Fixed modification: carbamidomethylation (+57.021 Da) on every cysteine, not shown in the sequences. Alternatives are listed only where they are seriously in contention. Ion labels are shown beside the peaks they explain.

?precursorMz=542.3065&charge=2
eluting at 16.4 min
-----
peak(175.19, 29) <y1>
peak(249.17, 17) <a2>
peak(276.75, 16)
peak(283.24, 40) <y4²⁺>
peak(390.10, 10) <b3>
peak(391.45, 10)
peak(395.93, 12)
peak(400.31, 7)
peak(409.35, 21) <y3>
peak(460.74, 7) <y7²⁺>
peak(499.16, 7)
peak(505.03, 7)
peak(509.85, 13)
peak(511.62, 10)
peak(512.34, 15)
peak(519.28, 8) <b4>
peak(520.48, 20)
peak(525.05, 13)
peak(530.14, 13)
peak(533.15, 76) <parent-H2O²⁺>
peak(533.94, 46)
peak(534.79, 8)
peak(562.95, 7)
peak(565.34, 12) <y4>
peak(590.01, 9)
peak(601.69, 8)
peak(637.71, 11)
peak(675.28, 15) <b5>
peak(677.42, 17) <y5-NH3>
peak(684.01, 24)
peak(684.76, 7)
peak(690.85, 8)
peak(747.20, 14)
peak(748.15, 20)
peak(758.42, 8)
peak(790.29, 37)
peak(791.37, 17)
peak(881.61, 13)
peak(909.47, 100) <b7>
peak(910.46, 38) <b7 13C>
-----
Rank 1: YLLERPHR
Probability correct: 98%
Calculated mass: 1082.5985 Da
Mass error: -0.1 ppm
Intensity explained: 51%
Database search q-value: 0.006
Protein: Purine operon repressor PurR (C8U37_10353, A0A2T5IPD0)
Species: Trichococcus patagoniensis

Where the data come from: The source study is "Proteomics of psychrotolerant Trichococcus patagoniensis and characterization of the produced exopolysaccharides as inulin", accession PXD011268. The sample analysed here came from Trichococcus patagoniensis. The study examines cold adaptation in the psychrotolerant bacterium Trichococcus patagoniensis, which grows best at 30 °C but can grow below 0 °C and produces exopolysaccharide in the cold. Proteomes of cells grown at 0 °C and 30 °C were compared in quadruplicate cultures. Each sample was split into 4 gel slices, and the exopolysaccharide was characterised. The sample: strain: DSM 18806T; material: cells; treatment: growth at 30 °C; extract: French press lysate, in-gel tryptic digest; fraction: gel slice c. Enzyme used for proteolysis: trypsin. The instrument in this experiment was LTQ Orbitrap; ions were fragmented by CID. Fragment tolerance: 0.5 m/z.